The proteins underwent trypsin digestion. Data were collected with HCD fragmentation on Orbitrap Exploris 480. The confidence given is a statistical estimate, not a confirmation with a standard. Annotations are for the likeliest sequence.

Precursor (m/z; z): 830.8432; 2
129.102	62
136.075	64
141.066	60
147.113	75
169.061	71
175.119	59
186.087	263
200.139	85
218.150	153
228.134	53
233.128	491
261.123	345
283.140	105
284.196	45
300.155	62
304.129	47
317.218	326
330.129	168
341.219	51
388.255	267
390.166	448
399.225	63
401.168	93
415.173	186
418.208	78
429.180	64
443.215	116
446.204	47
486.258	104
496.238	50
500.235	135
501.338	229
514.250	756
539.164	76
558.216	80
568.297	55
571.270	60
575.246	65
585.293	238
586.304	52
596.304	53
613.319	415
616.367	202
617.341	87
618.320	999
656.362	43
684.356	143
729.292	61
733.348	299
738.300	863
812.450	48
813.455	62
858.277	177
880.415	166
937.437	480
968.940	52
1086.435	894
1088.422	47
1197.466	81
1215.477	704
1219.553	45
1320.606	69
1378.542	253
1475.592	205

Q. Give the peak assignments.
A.
ion	m/z
imm(Y)	136.075
b2-NH3	169.061
y1	175.119
b2	186.087
internal-PY-CO	233.128
internal-PY	261.123
b3	283.140
internal-PYE	390.166
internal-DPTS	401.168
a4	418.208
b4-NH3	429.180
b4	446.204
internal-PYEC[Methylthio]	539.164
b5-NH3	558.216
b5	575.246
y6	618.320
y13-H2O^2	729.292
y7	733.348
y13^2	738.300
y8	880.415
y9	937.437
y10	1086.435
y11-H2O	1197.466
y11	1215.477
y12	1378.542
y13	1475.592

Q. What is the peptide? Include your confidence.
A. ANPYEC[Methylthio]GFDPTSSAR - very strong

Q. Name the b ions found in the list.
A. b2, b3, b4 and b5.

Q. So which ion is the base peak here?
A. The m/z 618.320 peak is y6, meaning the last 6 residues (PTSSAR), charge 1+.

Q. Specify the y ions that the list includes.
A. y1, y6, y7, y8, y9, y10, y11, y12 and y13.